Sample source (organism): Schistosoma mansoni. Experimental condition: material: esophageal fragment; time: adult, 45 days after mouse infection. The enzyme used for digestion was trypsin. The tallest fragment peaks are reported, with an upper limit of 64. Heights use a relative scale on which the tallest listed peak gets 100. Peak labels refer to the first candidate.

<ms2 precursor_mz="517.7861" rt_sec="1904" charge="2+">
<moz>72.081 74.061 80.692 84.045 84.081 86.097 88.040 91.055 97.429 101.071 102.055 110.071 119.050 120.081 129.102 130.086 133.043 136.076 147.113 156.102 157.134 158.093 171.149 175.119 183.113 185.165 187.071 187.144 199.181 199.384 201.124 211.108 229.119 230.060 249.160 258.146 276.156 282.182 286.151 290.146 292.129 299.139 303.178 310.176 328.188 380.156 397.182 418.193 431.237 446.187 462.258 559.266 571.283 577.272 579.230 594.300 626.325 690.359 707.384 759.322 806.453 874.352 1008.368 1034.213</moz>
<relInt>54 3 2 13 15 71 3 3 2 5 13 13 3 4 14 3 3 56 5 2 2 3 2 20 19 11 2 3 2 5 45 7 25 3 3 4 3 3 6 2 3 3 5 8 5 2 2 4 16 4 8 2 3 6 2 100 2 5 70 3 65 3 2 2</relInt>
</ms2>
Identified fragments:
mz,ion
594.300,y4+
86.097,imm. L/I
707.384,y5+
806.453,y6+
136.076,imm. Y
72.081,imm. V
201.124,a2+
229.119,b2+
175.119,y1+
431.237,y3+
84.045,imm. E-H2O
102.055,a1+
310.176,b3-H2O+
211.108,b2-H2O+
577.272,y4-NH3+
286.151,y2-NH3+
328.188,b3+
101.071,imm. Q
303.178,y2+
690.359,y5-NH3+
158.093,y1-NH3+
292.129,YQ internal
Best match: EVVIYQQR (confidence 0.99)
Modifications: none
Theoretical neutral mass: 1033.5556 Da
Mass error: +1.9 ppm
Bond coverage: 6 of 7
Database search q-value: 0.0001